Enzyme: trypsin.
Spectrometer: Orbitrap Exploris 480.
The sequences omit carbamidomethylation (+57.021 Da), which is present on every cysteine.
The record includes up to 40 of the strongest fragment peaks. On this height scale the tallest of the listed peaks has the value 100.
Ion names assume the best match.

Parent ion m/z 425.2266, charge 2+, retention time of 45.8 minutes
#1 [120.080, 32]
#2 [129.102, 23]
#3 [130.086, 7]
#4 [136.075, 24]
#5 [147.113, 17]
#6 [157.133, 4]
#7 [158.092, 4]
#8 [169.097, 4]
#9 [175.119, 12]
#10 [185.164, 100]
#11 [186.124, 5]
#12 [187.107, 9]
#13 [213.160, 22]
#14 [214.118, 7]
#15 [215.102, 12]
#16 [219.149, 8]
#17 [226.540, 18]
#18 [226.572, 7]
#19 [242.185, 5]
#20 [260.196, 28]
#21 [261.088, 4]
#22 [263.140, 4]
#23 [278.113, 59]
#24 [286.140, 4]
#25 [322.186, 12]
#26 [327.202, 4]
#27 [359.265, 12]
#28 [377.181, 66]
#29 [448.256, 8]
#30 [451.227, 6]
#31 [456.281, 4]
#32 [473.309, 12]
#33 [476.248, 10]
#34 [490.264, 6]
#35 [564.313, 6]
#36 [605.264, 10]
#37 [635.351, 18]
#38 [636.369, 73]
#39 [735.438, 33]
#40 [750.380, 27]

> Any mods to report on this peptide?
No.

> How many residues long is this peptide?
The peptide has 7 residues.

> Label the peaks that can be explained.
120.080 is imm. F; 158.092 is y1-NH3; 175.119 is y1; 187.107 is a2; 215.102 is b2; 286.140 is b3; 322.186 is y2; 451.227 is y3; 564.313 is y4; 635.351 is y5; 750.380 is y6

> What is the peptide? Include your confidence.
* VDAIEFR, probability 99%

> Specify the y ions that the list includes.
y1, y2, y3, y4, y5 and y6.

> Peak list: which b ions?
b2 and b3.

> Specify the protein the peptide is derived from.
Ornithine carbamoyltransferase (argF, H9UC34), residues 102 to 108.

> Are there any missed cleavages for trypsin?
The peptide contains none.